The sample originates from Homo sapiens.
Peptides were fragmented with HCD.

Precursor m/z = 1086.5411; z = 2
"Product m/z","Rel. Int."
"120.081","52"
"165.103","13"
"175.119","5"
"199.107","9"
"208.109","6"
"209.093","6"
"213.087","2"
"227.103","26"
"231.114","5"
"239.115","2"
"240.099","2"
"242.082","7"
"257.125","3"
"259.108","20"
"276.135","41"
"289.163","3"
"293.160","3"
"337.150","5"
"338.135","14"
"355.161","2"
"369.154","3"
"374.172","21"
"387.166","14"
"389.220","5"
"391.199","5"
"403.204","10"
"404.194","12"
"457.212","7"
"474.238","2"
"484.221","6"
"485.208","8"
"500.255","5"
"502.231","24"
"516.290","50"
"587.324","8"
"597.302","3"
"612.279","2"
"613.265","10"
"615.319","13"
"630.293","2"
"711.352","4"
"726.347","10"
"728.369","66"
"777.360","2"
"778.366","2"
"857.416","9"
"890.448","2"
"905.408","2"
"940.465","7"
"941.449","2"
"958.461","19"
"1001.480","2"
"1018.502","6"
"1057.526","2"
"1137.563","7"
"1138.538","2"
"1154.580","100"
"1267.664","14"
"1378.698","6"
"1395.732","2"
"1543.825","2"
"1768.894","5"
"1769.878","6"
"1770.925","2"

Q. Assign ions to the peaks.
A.
- y10, 1154.58
- y6, 728.37
- Imm-F, 120.08
- y4, 516.29
- b2, 276.14
- internal PE, 227.10
- internal QPEF, 502.23
- internal PEF, 374.17
- b2-NH3, 259.11
- y8, 958.46
- b3-NH3, 387.17
- y11, 1267.66
- internal PEFQL, 615.32
- b3, 404.19
- b5-NH3, 613.27
- y3, 403.20
- internal PE-CO, 199.11
- y7, 857.42
- y10-NH3, 1137.56
- internal PE-H2O, 209.09
- b15, 1769.88
- y12-NH3, 1378.70
- b8, 1018.50
- b4-NH3, 484.22
- internal FQL, 389.22
- internal QPE-H2O, 337.15
- y1, 175.12
- y15, 1768.89
- y6-NH3, 711.35
- y2, 289.16
- internal QQ, 257.13
- y9, 1057.53
- y12, 1395.73
- internal PD, 213.09
- internal QPE, 355.16
- b7, 905.41
- b5, 630.29
- b5-H2O, 612.28
- b8-NH3, 1001.48
- b6, 777.36

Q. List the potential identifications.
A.
  FQQPEFQLPVTEPDINNR, probability 99%

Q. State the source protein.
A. Protein Smaug homolog 1 (SAMD4A, Q9UPU9), residues 678 to 695.

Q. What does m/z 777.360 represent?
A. Peak m/z 777.360 -> b6: the first 6 residues (FQQPEF), charge 1+.

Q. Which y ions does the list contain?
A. y1, y2, y3, y4, y6, y7, y8, y9, y10, y11, y12 and y15.